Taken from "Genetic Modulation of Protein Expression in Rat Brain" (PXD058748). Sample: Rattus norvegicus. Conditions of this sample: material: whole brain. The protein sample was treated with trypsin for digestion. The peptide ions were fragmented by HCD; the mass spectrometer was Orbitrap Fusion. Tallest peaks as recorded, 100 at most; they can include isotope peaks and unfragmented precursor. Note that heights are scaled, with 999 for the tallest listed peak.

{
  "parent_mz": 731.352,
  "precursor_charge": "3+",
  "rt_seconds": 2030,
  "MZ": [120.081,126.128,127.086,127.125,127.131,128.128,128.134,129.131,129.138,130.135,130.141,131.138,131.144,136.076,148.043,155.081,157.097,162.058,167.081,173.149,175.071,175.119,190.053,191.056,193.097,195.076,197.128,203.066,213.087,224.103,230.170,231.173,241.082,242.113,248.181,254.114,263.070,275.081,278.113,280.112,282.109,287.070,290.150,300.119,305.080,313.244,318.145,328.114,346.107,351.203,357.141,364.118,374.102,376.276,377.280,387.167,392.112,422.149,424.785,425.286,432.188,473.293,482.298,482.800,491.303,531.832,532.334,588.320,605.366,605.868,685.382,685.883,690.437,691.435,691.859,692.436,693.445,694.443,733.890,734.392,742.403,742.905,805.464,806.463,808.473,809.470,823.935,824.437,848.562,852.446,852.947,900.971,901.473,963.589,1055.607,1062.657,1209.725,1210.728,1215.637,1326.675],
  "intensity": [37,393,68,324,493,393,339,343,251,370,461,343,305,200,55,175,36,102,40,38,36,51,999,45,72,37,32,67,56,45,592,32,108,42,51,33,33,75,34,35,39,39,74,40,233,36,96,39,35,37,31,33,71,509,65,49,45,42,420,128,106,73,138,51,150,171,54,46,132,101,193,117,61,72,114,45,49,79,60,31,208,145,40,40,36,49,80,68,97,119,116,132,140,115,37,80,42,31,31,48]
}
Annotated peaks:
376.276 y1 +K[TMT6plex]
491.303 y2 +D
848.562 y3 +K[TMT6plex]
424.785 y3^2+
963.589 y4 +D
482.298 y4^2+
1062.657 y5 +V
531.832 y5^2+
1209.725 y6 +F
605.366 y6^2+
685.382 y7^2+ +C[Carbamidomethyl]
742.403 y8^2+ +N
823.935 y9^2+ +Y
852.446 y10^2+ +G
900.971 y11^2+ +P
190.053 b1 +[Acetyl]-M[Oxidation]
305.080 b2 +D
392.112 b3 +S
473.293 y2-18
733.890 y8-17^2+
241.082 b2-64
287.070 b2-18
328.114 b3-64
374.102 b3-18
162.058 a1
364.118 a3
127.086 internal PG-28
155.081 internal PG
175.071 internal DS-28
203.066 internal DS
224.103 internal SPG-18
242.113 internal SPG
275.081 internal NC[Carbamidomethyl]
278.113 internal YN
282.109 internal DSP-18
300.119 internal DSP
318.145 internal PGY
357.141 internal DSPG
422.149 internal NC[Carbamidomethyl]F
432.188 internal PGYN
588.320 internal DK[TMT6plex]D
120.081 F immonium
136.076 Y immonium
230.170 whole tag
126.128 reporter
127.125 reporter
127.131 reporter
128.128 reporter
128.134 reporter
129.131 reporter
129.138 reporter
130.135 reporter
130.141 reporter
131.138 reporter
131.144 reporter
191.056 b1 13C
231.173 whole tag 13C
377.280 y1 13C
425.286 y3^2+ 13C
482.800 y4^2+ 13C
532.334 y5^2+ 13C
605.868 y6^2+ 13C
685.883 y7^2+ 13C
734.392 y8-17^2+ 13C
742.905 y8^2+ 13C
824.437 y9^2+ 13C
852.947 y10^2+ 13C
901.473 y11^2+ 13C
1210.728 y6 13C
Best hit: [Acetyl]-M[Oxidation]DSPGYNC[Carbamidomethyl]FVDK[TMT6plex]DK[TMT6plex] (prob. 99%)
Monoisotopic mass: 2191.0331 Da
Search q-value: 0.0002
From protein: TBC1 domain family member 24 (Tbc1d24, A0A0G2K5B0)
Taxon: Rattus norvegicus
Residues whose order the peaks leave open: none